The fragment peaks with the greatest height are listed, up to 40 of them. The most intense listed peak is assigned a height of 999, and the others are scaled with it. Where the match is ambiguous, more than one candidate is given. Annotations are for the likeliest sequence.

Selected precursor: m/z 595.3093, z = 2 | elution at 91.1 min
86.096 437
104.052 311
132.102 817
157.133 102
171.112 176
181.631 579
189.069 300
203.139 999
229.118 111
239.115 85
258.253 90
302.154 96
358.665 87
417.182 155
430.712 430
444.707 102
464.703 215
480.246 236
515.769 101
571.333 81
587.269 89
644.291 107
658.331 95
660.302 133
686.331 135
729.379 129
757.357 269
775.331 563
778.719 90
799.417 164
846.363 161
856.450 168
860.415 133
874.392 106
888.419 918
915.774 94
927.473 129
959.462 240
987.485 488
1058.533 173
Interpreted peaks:
203.139: y2
888.419: b8
132.102: y1
775.331: b7
987.485: b9
86.096: imm L/I
104.052: imm M
189.069: b2
171.112: int. GL
1058.533: b10
417.182: b4
660.302: b6
860.415: a8
229.118: int. LD
444.707: b8^2+
302.154: b3
Suggested sequence: MGLDDKDIVAL - 99%
Modified residues: none; Monoisotopic mass: 1188.6060 Da; Mass error: -1.7 ppm; Share of listed intensity explained: 60%; Residues the ladder does not order: M1-G2, D5-K6

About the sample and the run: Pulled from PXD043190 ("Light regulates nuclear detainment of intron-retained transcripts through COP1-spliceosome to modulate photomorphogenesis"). The sample was taken from Arabidopsis thaliana. Sample details: genotype: DCS1 overexpression (YFP tag); treatment: immunoprecipitation bait DCS1 (YFP tag). Enzyme: trypsin. Spectra from Orbitrap Fusion, fragmentation method HCD.